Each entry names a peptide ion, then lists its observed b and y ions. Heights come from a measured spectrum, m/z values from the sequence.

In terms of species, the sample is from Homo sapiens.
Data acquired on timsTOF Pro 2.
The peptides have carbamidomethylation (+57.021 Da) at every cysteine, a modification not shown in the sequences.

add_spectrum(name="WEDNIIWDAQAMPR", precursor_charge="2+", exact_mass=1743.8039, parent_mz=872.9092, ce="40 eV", mass_to_charge=[272.172, 316.129, 403.212, 431.156, 474.249, 545.199, 602.308, 658.283, 673.345, 771.367, 788.372, 957.446, 974.451, 1087.535], int=[84, 30, 88, 94, 36, 72, 33, 76, 100, 96, 37, 54, 72, 31], annotation=["y2", "b2", "y3", "b3", "y4", "b4", "y5", "b5", "y6", "b6", "y7", "b7", "y8", "y9"])

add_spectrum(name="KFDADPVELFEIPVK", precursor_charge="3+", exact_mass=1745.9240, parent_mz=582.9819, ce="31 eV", mass_to_charge=[337.661, 343.234, 387.195, 391.198, 456.318, 462.235, 508.258, 577.262, 585.361, 585.842, 674.314, 732.429, 773.383, 845.513, 902.425, 974.556, 1015.509, 1073.624], int=[30, 93, 32, 44, 100, 45, 40, 86, 38, 12, 39, 39, 68, 34, 74, 24, 9, 23], annotation=["b6++", "y3", "b7++", "b3", "y4", "b4", "b9++", "b5", "y5", "y10++", "b6", "y6", "b7", "y7", "b8", "y8", "b9", "y9"])

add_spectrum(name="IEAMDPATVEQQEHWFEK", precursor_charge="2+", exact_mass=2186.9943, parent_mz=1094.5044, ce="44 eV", mass_to_charge=[243.134, 314.171, 423.224, 445.212, 560.238, 657.291, 746.362, 829.376, 875.405], int=[100, 59, 100, 25, 91, 66, 82, 25, 23], annotation=["b2", "b3", "y3", "b4", "b5", "b6", "y5", "b8", "y6"])

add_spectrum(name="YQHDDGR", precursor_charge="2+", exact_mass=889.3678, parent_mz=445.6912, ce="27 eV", mass_to_charge=[232.140, 292.129, 347.167, 429.188, 462.194, 544.215, 599.253, 659.242, 716.263, 727.312], int=[16, 10, 41, 13, 35, 5, 100, 16, 9, 18], annotation=["y2", "b2", "y3", "b3", "y4", "b4", "y5", "b5", "b6", "y6"])

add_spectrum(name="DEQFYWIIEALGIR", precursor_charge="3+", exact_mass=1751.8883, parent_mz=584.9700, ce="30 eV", mass_to_charge=[373.135, 386.240, 529.346, 658.388, 683.267, 771.472], int=[10, 100, 24, 11, 10, 21], annotation=["b3", "y7++", "y5", "y6", "b5", "y7"])

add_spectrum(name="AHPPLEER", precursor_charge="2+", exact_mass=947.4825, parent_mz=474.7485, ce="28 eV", mass_to_charge=[209.103, 304.162, 403.209, 546.288, 643.341, 740.394, 877.453], int=[30, 24, 15, 38, 36, 100, 26], annotation=["b2", "y2", "b4", "y4", "y5", "y6", "y7"])

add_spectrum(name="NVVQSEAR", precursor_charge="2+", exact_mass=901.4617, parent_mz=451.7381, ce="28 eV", mass_to_charge=[214.119, 246.156, 462.231, 528.278, 590.289, 689.358, 788.426], int=[27, 41, 58, 52, 100, 98, 11], annotation=["b2", "y2", "y4", "b5", "y5", "y6", "y7"])

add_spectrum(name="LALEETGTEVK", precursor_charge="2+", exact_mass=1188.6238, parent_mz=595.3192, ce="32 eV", mass_to_charge=[246.181, 298.213, 375.224, 427.255, 476.271, 533.293, 556.298, 634.341, 657.345, 763.383, 892.426, 1005.510, 1076.547], int=[28, 24, 11, 37, 11, 74, 15, 58, 4, 100, 89, 23, 16], annotation=["y2", "b3", "y3", "b4", "y4", "y5", "b5", "y6", "b6", "y7", "y8", "y9", "y10"])

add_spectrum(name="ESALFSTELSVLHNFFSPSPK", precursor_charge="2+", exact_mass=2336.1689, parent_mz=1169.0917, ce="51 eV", mass_to_charge=[244.166, 288.119, 401.203, 428.250, 515.282, 548.271, 635.304, 662.351, 809.419, 923.462, 978.478, 1060.521, 1173.605, 1272.674], int=[70, 37, 100, 23, 42, 40, 40, 18, 18, 80, 17, 45, 40, 17], annotation=["y2", "b3", "b4", "y4", "y5", "b5", "b6", "y6", "y7", "y8", "b9", "y9", "y10", "y11"])

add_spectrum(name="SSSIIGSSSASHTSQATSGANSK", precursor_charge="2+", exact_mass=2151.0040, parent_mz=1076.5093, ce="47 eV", mass_to_charge=[348.188, 476.246, 488.271, 563.278, 664.326, 735.363, 1202.565], int=[64, 80, 100, 82, 66, 80, 27], annotation=["y3", "y5", "b5", "y6", "y7", "y8", "b13"])

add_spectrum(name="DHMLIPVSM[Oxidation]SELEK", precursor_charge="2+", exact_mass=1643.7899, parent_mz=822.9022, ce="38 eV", mass_to_charge=[253.093, 384.134, 497.218, 605.314, 610.302, 839.382, 938.450, 1035.503, 1261.671], int=[81, 100, 86, 37, 70, 73, 14, 37, 14], annotation=["b2", "b3", "b4", "y5", "b5", "y7", "y8", "y9", "y11"])

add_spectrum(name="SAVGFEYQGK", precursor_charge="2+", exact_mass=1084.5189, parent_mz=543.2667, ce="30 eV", mass_to_charge=[258.145, 315.166, 332.193, 462.235, 495.256, 591.277, 624.299, 754.341, 771.367, 828.389, 882.399, 927.457, 998.494], int=[25, 10, 23, 11, 38, 27, 39, 6, 32, 100, 12, 20, 3], annotation=["b3", "b4", "y3", "b5", "y4", "b6", "y5", "b7", "y6", "y7", "b8", "y8", "y9"])

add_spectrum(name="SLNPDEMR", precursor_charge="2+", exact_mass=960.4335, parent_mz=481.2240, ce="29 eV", mass_to_charge=[306.159, 315.166, 435.202, 550.229, 647.282, 761.325], int=[31, 25, 37, 36, 100, 40], annotation=["y2", "b3", "y3", "y4", "y5", "y6"])

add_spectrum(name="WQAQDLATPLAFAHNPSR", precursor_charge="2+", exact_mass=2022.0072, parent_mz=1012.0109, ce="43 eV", mass_to_charge=[315.145, 359.204, 386.182, 681.343, 1011.489, 1012.532, 1109.585], int=[96, 98, 100, 81, 91, 19, 19], annotation=["b2", "y3", "b3", "y6", "b9", "y9", "y10"])